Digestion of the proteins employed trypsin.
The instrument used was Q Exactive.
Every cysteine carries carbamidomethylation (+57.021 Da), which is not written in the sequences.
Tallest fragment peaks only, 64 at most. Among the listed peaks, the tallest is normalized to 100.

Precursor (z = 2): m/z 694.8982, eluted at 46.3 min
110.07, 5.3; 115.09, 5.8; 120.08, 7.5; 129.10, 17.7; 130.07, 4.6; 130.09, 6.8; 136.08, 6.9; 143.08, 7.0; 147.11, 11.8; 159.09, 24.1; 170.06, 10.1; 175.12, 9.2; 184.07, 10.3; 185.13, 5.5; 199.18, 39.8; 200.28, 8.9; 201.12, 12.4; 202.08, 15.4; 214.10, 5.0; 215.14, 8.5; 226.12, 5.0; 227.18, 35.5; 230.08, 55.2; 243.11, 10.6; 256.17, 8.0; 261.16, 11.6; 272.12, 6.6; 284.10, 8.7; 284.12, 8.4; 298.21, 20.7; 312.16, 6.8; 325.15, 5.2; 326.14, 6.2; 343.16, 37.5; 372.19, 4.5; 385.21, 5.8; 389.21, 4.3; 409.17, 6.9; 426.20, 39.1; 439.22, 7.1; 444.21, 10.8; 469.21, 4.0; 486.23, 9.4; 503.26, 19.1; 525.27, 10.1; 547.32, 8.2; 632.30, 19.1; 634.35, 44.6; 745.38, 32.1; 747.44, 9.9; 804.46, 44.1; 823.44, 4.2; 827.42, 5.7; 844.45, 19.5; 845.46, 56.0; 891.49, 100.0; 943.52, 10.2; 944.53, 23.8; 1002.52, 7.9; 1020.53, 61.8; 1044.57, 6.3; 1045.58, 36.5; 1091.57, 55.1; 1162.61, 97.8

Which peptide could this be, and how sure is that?
LLAAESGISATSLR
Conf.: 0.90
Next best: none

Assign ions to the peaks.
y9	891.49
y12	1162.61
y10	1020.53
y11	1091.57
y6	634.35
y8	804.46
a2	199.18
b2	227.18
b3	298.21
IS internal	201.12
y7	747.44
y1	175.12
y5	547.32
LAA internal	256.17
y10-H2O	1002.52
AA internal	143.08
AAE internal	272.12
AA-CO internal	115.09
LAAE internal	385.21
LA internal	185.13

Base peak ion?
Ion: y9. m/z: 891.49. Corresponds to the last 9 residues (SGISATSLR), charge 1+.

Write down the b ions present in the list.
b2 and b3.

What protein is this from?
Replicative DNA helicase (dnaB, A0A0B7GQM9, Treponema phagedenis), residues 258 to 271.

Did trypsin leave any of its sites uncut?
None.